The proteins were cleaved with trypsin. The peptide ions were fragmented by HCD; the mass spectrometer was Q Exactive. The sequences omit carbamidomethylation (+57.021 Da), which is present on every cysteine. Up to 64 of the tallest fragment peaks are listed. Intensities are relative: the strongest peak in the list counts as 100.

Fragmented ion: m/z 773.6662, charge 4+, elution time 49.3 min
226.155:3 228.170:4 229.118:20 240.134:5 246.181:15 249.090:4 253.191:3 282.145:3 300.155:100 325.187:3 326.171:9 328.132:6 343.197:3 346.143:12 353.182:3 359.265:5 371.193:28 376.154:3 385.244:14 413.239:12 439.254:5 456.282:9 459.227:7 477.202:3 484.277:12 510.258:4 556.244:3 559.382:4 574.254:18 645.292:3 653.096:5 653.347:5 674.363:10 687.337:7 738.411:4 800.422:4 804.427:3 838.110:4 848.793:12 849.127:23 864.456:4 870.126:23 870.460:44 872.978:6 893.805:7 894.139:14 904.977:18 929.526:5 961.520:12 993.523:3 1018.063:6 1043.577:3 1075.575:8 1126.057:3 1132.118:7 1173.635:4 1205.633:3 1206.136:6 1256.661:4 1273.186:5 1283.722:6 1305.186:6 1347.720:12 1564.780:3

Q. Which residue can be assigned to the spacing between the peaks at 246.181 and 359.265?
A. The residue matching the gap of 113.084 is leucine or isoleucine (L/I), residue mass 113.084.

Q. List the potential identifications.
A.
1. LADLAPTM[+15.9949]LDILGFEKPKEM[+15.9949]TGESLIVK [0.98]

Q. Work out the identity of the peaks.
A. 300.155 [b3]; 870.460 [y23³⁺ M+1]; 371.193 [internal-ADLA]; 870.126 [y23³⁺]; 229.118 [internal-DL]; 574.254 [internal-PTM[+15.9949]LD]; 904.977 [y16²⁺]; 246.181 [y2]; 894.139 [y24³⁺ M+1]; 385.244 [a4]; 413.239 [b4]; 961.520 [y17²⁺]; 346.143 [internal-PTM[+15.9949]]; 484.277 [b5]; 1347.720 [y12]; 674.363 [y12²⁺]; 456.282 [a5]; 1075.575 [y19²⁺]; 1132.118 [y20²⁺]; 687.337 [internal-PTM[+15.9949]LDI]; 459.227 [internal-PTM[+15.9949]L]; 893.805 [y24³⁺]; 328.132 [internal-PTM[+15.9949]-H2O]; 1283.722 [y12-CH4SO]; 1018.063 [y18²⁺]; 872.978 [y16-CH4SO²⁺]; 1206.136 [y21²⁺ M+1]; 929.526 [y9-CH4SO]; 359.265 [y3]; 1173.635 [y21-CH4SO²⁺]; 864.456 [b16-NH3²⁺]; 228.170 [y2-H2O]; 738.411 [y13²⁺]; 249.090 [internal-TM[+15.9949]]; 559.382 [y5]; 477.202 [internal-TM[+15.9949]LD]; 1205.633 [y21²⁺]; 282.145 [b3-H2O]; 1043.577 [y19-CH4SO²⁺]; 226.155 [internal-KP]; 993.523 [y9]; 376.154 [internal-M[+15.9949]LD]

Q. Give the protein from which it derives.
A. 2,3-bisphosphoglycerate-independent phosphoglycerate mutase (gpmI, A3DBQ2, Acetivibrio thermocellus), residues 484 to 511.

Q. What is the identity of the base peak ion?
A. m/z 300.155 is b3: the first 3 residues (LAD), charge 1+.

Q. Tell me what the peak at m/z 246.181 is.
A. m/z 246.181, ion y2, the last 2 residues (VK), charge 1+.

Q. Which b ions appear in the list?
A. b3, b4 and b5.